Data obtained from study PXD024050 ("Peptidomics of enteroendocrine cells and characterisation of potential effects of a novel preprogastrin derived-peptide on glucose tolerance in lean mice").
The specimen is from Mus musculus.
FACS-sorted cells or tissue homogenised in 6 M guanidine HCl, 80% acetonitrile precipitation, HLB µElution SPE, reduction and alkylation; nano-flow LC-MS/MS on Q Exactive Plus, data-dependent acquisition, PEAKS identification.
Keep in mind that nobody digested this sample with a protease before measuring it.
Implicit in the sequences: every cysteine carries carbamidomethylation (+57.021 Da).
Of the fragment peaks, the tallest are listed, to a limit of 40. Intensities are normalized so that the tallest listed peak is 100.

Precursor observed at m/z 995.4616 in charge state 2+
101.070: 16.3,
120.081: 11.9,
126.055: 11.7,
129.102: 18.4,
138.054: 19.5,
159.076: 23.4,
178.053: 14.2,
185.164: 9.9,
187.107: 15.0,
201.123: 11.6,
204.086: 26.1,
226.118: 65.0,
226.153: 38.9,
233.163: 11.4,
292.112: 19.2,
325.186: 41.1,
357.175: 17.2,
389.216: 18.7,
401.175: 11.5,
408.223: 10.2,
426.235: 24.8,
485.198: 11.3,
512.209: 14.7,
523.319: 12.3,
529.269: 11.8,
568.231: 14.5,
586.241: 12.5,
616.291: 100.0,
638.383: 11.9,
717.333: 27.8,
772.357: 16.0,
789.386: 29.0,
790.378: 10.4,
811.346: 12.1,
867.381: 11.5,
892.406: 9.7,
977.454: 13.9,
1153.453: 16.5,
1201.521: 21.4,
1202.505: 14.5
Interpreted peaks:
292.112  y_3 +TGD
616.291  y_6 +PQV
717.333  y_7 +T
1201.521  y_12
389.216  b_3 +FIQ
789.386  b_7
529.269  b_5-H2O
772.357  b_7-NH3
233.163  a_2
325.186  internal PQV
401.175  internal QSAN
426.235  internal TPQV
485.198  internal PSDGQ
586.241  internal PSDGQT
101.070  immonium Q
120.081  immonium F
Best match: FIQSANQPSDGQTPQVTGD (strong, 90%)
Elemental formula: C83H128N24O33
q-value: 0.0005
Protein: Nuclear transcription factor Y subunit gamma (Nfyc, P70353)
Measured neutral mass: 1988.909 Da
Order not shown by the fragments: F1-Q3, S4-Q7, P8-Q12, P14-V16, T17-D19